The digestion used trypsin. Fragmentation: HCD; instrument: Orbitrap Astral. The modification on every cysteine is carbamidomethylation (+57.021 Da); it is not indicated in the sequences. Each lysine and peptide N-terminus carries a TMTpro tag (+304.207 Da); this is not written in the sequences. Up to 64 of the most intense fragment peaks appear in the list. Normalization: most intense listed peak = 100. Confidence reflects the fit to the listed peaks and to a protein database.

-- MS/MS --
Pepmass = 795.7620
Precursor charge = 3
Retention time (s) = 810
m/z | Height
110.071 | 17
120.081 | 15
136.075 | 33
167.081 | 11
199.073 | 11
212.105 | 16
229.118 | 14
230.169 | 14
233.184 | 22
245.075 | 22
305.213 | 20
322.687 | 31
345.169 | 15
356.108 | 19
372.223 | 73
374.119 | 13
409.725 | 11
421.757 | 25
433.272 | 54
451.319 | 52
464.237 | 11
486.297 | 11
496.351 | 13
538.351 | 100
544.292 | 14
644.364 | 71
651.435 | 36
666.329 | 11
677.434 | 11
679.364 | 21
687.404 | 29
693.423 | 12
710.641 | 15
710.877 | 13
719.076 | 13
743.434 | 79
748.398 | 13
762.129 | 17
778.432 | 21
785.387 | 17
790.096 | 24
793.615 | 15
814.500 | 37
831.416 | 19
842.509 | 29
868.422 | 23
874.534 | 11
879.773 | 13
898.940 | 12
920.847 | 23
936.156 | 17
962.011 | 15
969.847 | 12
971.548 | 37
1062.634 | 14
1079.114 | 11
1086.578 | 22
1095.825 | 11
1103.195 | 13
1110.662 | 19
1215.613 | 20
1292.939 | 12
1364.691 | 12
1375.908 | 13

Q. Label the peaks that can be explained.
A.
451.319,y1+
538.351,y2+
651.435,y3+
814.500,y4+
433.272,b2+
644.364,b4+
743.434,b5+
842.509,b6+
971.548,b7+
1086.578,b8+
1215.613,b9+
790.096,precursor-NH3+++
212.105,internal PN
229.118,internal VE
245.075,internal ED
356.108,internal EDE-H2O
374.119,internal EDE
136.075,immonium Y
305.213,whole tag

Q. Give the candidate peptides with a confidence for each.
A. GAPNVVEDEIDQYLSK
Assignment confidence: almost certain
Close rivals: none

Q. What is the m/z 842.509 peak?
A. The peak at m/z 842.509 belongs to b6+, i.e. the first 6 residues (GAPNVV), charge 1+.

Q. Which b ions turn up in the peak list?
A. b2, b4, b5, b6, b7, b8 and b9.

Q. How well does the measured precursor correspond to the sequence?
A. Taking 795.7646 as the calculated m/z, the error equals -3.3 ppm.

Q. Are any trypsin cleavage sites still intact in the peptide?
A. No missed sites.